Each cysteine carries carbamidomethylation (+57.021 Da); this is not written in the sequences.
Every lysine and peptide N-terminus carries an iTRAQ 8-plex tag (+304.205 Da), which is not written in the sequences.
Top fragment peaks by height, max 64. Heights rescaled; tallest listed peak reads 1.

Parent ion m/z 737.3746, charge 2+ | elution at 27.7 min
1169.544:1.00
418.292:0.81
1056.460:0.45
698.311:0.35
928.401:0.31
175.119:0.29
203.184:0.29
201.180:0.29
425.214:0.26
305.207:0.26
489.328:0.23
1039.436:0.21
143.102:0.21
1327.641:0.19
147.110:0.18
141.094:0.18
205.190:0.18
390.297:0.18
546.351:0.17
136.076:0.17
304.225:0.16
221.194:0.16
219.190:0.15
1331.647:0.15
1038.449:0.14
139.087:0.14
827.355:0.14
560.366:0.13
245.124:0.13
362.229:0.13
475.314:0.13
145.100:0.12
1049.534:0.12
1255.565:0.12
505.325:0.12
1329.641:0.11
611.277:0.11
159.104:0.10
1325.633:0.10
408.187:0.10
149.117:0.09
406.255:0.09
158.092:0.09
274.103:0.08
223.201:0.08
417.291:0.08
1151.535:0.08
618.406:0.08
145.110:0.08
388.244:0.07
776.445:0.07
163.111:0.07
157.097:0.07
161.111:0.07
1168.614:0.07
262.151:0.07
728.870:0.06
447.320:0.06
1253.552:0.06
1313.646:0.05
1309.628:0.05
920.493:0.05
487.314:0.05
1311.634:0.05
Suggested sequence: LQTESGEYSR
Match confidence: 0.99
Monoisotopic mass: 1472.7414 Da
Precursor error: -4.6 ppm
Share of listed intensity explained: 42%
Backbone bonds with an ion: 9 of 9
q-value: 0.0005
Precursor neutral mass: 1472.735 Da
Peak identities: 136.076 -> Imm-Y; 158.092 -> y_1-NH3; 175.119 -> y_1; 245.124 -> y_2-NH3; 262.151 -> y_2; 274.103 -> internal-ESG; 390.297 -> a_1; 408.187 -> y_3-NH3; 418.292 -> b_1; 425.214 -> y_3; 546.351 -> b_2; 611.277 -> y_5; 698.311 -> y_6; 728.870 -> p-NH3 2+; 776.445 -> b_4; 827.355 -> y_7; 920.493 -> b_6; 928.401 -> y_8; 1038.449 -> y_9-H2O; 1039.436 -> y_9-NH3; 1049.534 -> b_7; 1056.460 -> y_9

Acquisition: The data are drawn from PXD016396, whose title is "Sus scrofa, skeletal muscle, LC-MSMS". Taxonomy: Sus scrofa domesticus. Experimental condition: run type: fraction series; strain: Duroc x Landrace x Large White crossbred; material: longissimus dorsi skeletal muscle; multiplexed diets: control (1.31% lysine), lysine deficiency (0.83% lysine), lysine rescue, pooled reference; fraction: 10. Digestion protease: trypsin. The spectra come from Orbitrap Fusion, and fragmentation was by HCD.